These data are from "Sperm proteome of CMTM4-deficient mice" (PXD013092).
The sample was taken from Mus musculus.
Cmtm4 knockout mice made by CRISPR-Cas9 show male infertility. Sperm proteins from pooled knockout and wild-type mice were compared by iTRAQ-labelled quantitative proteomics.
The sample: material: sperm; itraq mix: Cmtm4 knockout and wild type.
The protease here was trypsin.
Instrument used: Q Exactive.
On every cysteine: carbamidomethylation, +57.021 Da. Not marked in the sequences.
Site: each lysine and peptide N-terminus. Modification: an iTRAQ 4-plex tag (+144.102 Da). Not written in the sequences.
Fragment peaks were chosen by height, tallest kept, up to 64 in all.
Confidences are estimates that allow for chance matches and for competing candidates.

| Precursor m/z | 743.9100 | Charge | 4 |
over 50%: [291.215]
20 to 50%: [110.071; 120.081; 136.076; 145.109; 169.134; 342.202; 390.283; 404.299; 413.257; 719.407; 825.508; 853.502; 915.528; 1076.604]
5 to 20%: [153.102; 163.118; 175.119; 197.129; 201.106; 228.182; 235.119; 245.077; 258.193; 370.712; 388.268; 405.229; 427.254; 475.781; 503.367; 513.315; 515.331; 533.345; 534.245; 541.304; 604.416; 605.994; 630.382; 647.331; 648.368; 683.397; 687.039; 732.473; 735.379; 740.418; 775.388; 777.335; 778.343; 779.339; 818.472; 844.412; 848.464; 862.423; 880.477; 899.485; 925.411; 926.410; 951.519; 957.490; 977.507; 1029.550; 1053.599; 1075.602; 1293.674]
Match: LGRPDGIPMPDKYSLEPVADELK, 0.99
Modified residues: only the fixed ones
Formula: C125[13C]9H218N31[15N]3O39S
Theoretical neutral mass: 2971.6054 Da
Precursor mass error: +1.8 ppm
Explained intensity: 55%
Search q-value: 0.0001
Protein match: Phosphoglycerate kinase 2 (Pgk2, P09041)
Residues: 64-86
Organism: Mus musculus
Neutral mass: 2971.611 Da
Termini: one end was not made by the enzyme
Fragment matches: 291.215 -> y1, 404.299 -> y2, 533.345 -> y3, 648.368 -> y4, 719.407 -> y5, 818.472 -> y6, 915.528 -> y7, 258.193 -> b1, 683.397 -> b5, 342.202 -> b5++, 740.418 -> b6, 370.712 -> b6++, 853.502 -> b7, 427.254 -> b7++, 475.781 -> b8++, 541.304 -> b9++, 1293.674 -> b11, 605.994 -> b14+++, 1029.550 -> b16++, 515.331 -> y3-H2O, 899.485 -> b14-H2O++, 825.508 -> a7, 169.134 -> int PV-CO, 197.129 -> int PV, 245.077 -> int DE, 735.379 -> int PDKYS, 848.464 -> int PDKYSL, 136.076 -> immonium Y, 145.109 -> cleaved tag